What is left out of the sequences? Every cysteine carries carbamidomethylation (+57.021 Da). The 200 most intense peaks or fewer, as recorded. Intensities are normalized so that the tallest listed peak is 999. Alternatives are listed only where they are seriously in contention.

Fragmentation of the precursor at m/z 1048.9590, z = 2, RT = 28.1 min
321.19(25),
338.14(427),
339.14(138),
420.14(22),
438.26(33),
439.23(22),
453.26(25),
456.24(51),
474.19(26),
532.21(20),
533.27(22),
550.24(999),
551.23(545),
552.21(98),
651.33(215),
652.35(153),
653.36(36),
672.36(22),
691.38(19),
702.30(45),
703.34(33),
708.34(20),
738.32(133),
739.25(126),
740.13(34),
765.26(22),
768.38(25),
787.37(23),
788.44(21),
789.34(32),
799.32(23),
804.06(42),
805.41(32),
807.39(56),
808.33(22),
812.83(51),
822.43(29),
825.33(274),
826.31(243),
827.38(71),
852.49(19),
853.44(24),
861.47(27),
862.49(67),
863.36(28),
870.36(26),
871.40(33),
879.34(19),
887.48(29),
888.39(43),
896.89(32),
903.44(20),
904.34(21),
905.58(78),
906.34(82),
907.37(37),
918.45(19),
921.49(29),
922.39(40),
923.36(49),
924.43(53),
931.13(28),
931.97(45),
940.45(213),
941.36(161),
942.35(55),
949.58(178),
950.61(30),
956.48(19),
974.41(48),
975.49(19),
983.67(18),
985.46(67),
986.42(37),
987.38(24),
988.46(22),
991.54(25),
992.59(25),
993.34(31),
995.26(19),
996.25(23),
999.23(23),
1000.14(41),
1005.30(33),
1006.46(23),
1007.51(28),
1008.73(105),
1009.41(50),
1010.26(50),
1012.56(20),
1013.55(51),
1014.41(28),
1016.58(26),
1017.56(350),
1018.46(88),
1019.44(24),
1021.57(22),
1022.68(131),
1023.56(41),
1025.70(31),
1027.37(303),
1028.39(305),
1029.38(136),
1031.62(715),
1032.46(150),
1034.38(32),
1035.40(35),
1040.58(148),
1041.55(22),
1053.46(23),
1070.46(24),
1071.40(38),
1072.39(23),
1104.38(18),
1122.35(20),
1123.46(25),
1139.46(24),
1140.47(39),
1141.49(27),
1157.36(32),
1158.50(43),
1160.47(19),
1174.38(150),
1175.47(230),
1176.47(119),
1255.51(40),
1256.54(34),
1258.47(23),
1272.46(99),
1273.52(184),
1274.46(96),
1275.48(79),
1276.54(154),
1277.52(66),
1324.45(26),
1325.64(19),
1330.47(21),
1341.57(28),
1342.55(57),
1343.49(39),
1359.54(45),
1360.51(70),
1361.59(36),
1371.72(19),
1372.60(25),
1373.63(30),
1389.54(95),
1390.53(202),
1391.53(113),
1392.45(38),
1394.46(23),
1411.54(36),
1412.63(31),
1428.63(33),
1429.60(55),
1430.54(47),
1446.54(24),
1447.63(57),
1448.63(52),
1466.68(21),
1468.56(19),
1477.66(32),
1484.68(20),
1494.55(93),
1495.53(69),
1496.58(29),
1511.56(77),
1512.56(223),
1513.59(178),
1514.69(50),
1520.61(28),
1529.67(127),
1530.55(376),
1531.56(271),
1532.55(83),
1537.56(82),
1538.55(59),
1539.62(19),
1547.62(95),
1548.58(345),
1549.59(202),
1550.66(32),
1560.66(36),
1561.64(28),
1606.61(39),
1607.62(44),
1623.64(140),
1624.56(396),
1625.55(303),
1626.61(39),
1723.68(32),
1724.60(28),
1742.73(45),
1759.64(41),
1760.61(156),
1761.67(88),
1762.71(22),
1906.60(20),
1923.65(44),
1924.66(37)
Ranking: {"LSSSVSM[+15.9949]NTFSDSSTPDYR": "99%"}
Modifications: oxidation on M7 | Calculated mass: 2095.9004 Da | Matched intensity: 33% | Bond coverage: 12 of 18 | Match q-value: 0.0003 | Observed mass: 2095.903 Da
Assigned peaks: {"338.14": "y2+", "453.26": "y3+", "456.24": "b5-H2O+", "474.19": "b5+", "532.21": "y4-H2O+", "550.24": "y4+", "651.33": "y5+", "708.34": "b7+", "738.32": "y6+", "805.41": "b8-NH3+", "807.39": "y7-H2O+", "822.43": "b8+", "825.33": "y7+", "906.34": "b9-NH3+", "907.37": "b9-NH3+ M+1", "922.39": "y8-H2O+", "940.45": "y8+", "941.36": "y8+ M+1", "1009.41": "y9-H2O+", "1027.37": "y9+", "1053.46": "b10-NH3+", "1070.46": "b10+", "1139.46": "b11-H2O+", "1140.47": "b11-NH3+", "1141.49": "b11-NH3+ M+1", "1174.38": "y10+", "1255.51": "b12-NH3+", "1256.54": "b12-NH3+ M+1", "1258.47": "y11-NH3+", "1272.46": "b12+", "1341.57": "b13-H2O+", "1342.55": "b13-NH3+", "1343.49": "b13-NH3+ M+1", "1359.54": "b13+", "1389.54": "y12+", "1428.63": "b14-H2O+", "1429.60": "b14-NH3+", "1430.54": "b14-NH3+ M+1", "1446.54": "b14+", "1529.67": "b15-H2O+", "1530.55": "b15-NH3+", "1531.56": "b15-NH3+ M+1", "1547.62": "b15+", "1606.61": "y14-NH3+", "1607.62": "y14-NH3+ M+1", "1623.64": "y14+", "1742.73": "b17-NH3+", "1759.64": "b17+"}

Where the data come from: The sample: run type: standard; material: synthetic tryptic peptide pool. Fragmentation by CID; spectra measured on Orbitrap Fusion ETD. Low-resolution MS/MS; allow 0.5 m/z on fragment masses. These are synthetic peptides, not a digest.